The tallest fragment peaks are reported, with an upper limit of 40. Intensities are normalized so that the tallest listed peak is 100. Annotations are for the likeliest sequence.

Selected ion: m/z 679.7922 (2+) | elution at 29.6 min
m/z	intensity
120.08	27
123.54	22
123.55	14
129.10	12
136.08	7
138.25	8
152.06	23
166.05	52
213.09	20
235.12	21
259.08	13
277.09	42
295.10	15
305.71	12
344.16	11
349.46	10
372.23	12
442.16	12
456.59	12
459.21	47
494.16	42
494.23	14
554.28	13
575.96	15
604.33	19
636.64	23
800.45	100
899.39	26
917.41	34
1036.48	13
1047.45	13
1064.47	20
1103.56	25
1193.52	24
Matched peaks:
166.05 → y1
295.10 → y2
442.16 → y3
235.12 → b2
459.21 → b4
917.41 → b8
1064.47 → b9
1193.52 → b10
277.09 → y2-H2O
899.39 → b8-H2O
1036.48 → a9
120.08 → Imm-F
Proposed peptides:
1. HPSHLESEFEM(+15.99) (prob. 0.99)
Modified residues: oxidation on M11; Monoisotopic mass: 1357.5609 Da; Intensity explained: 43%; Cleavages seen: 5 of 10; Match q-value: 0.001; Protein match: UPF0669 protein C6orf120 (C6orf120, Q7Z4R8); Organism: Homo sapiens

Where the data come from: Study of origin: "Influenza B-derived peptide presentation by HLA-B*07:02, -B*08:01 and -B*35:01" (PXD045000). The biological material was derived from Homo sapiens. Sample details: strain: C1R.B*35:01; material: B-lymphoblastoid cells; genotype: transfected with HLA-B*35:01; treatment: uninfected; extract: HLA class I peptides immunopurified with W6/32 antibody; fraction: pool 9. No protease step here; the peptides were measured undigested. The experiment used Q Exactive as its mass spectrometer.